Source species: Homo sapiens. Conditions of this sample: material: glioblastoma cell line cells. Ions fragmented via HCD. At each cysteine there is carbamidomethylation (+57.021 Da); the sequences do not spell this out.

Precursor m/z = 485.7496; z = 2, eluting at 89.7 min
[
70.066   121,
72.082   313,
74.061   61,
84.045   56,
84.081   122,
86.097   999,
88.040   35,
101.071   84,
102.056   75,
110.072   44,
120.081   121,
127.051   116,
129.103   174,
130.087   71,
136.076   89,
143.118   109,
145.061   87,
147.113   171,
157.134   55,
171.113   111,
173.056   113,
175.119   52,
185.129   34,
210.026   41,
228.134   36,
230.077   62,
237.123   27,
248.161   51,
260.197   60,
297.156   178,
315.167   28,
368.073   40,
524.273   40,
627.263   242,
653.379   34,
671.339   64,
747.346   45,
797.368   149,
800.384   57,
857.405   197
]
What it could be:
  LGEFFQ[+0.9840]TK [secure, 99%]
Chemical formula: C46H67N9O14
Calculated mass: 969.4807 Da
Backbone bonds with an ion: 6 of 7
From protein: 116 kDa U5 small nuclear ribonucleoprotein component (EFTUD2, Q15029)
Location: 714-721
Order not fixed by the main ion series: F5-Q6
Ions assigned: L/I immonium = 86.097 | y7 = 857.405 | y1-H2O = 129.103 | y1 = 147.113 | K-NH3 immonium = 84.081 | F immonium = 120.081 | b2 = 171.113 | a2 = 143.118 | E immonium = 102.056 | y1-NH3 = 130.087 | y5 = 671.339 | T immonium = 74.061 | y6 = 800.384 | E-H2O immonium = 84.045 | y2 = 248.161 | y4 = 524.273